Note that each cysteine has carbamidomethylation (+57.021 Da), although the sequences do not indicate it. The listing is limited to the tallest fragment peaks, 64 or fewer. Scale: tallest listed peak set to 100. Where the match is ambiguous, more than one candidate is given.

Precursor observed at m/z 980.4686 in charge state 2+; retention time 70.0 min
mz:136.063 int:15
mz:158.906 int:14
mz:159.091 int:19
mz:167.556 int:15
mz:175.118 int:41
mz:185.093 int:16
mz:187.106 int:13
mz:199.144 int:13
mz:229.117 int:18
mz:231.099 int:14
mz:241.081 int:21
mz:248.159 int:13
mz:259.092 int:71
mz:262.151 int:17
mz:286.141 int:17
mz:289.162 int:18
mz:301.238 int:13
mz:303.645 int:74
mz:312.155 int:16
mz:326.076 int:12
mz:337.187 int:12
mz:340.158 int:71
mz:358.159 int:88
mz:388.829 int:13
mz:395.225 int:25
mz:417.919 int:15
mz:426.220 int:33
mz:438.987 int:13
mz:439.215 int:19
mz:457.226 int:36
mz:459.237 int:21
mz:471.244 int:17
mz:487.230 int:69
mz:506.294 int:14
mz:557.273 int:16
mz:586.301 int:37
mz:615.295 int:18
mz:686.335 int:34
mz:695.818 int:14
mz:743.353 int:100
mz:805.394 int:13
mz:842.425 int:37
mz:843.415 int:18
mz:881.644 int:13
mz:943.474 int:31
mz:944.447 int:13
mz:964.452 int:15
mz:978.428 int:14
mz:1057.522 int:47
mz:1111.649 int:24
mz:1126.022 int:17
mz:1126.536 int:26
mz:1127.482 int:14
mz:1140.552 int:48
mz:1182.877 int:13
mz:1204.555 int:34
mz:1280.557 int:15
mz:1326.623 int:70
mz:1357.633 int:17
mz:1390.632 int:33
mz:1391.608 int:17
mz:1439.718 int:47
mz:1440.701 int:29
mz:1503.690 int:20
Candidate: EEVVLWM[+15.9949]NTVGPYHNR, probability 0.99
PTMs: oxidation on M7
Elemental formula: C87H130N24O26S
Mass error: -4.2 ppm
Matched intensity: 52%
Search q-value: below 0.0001
From protein: Transmembrane 9 superfamily member 3 (TM9SF3, Q9HD45)
Location: 39-54
Protein's organism: Homo sapiens
Residues the ladder does not order: P12-Y13
Identified fragments: 743.35: y6 | 358.16: b3 | 259.09: b2 | 1326.62: y11-64 | 1140.55: y10-64 | 1439.72: y12-64 | 1057.52: y9 | 175.12: y1 | 842.43: y7 | 457.23: b4 | 686.34: y5 | 1204.56: y10 | 1390.63: y11 | 426.22: y3 | 943.47: y8 | 241.08: b2-18 | 1503.69: y12 | 439.22: b4-18 | 159.09: imm W | 289.16: y2 | 229.12: internal-EV | 231.10: a2 | 695.82: y11^2 | 199.14: internal-VV

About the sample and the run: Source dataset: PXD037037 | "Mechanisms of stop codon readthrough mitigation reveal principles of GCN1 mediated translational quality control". The study covers Caenorhabditis elegans and Homo sapiens. The digesting enzyme was trypsin. Fragmentation: HCD; instrument: Q Exactive HF.